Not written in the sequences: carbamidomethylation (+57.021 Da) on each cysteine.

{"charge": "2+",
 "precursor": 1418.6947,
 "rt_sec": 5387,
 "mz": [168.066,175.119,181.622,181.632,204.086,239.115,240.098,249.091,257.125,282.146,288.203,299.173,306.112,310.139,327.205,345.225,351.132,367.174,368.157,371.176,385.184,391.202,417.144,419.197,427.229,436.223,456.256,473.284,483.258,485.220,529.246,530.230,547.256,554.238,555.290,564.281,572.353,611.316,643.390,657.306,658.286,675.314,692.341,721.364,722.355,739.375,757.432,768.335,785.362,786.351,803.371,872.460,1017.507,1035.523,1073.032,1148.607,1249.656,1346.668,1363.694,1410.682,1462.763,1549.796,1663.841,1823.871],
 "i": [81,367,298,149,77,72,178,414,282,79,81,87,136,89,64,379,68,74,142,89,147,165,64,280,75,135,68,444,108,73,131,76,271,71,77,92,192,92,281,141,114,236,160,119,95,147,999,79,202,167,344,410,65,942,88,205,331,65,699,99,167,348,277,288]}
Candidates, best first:
- M(ox)TGLQQQPLCNSVNTIYDNAVQGLR	0.99
Modified residues: oxidation on M1 | Elemental formula: C118H194N36O41S2 | Monoisotopic mass: 2835.3644 Da | Error: +3.7 ppm | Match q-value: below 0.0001 | Observed mass: 2835.375 Da
Annotation: y1 (175.119), b2 (249.091), int. QQ (257.125), y2 (288.203), int. GLQ (299.173), b3 (306.112), y3 (345.225), int. PLC (371.176), int. QQQ (385.184), a4 (391.202), b4 (419.197), int. GLQQ (427.229), y4-17 (456.256), y4 (473.284), b5-64 (483.258), int. PLCN (485.220), b5-18 (529.246), b5-17 (530.230), b5 (547.256), y5 (572.353), b6-64 (611.316), y6 (643.390), b6-18 (657.306), b6-17 (658.286), b6 (675.314), b7-64 (739.375), y7 (757.432), b7-18 (785.362), b7-17 (786.351), b7 (803.371), y8 (872.460), y18^2+ (1017.507), y9 (1035.523), y19-17^2+ (1073.032), y10 (1148.607), y11 (1249.656), y12-17 (1346.668), y12 (1363.694), y13 (1462.763), y14 (1549.796), y15 (1663.841), y16 (1823.871)

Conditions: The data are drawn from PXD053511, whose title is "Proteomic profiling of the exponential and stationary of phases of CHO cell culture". The biological material was derived from Cricetulus griseus. The sample: strain: CHO-K1GS (non-antibody producing); material: cell pellet; medium: CD FortiCHO with 4 mM L-glutamine; treatment: cycloheximide before harvest; dose: 100 µg/ml for 5 min; time: 96 h (exponential phase). Digestion protease: trypsin. The measurements used Orbitrap Eclipse as the mass spectrometer and HCD for fragmentation.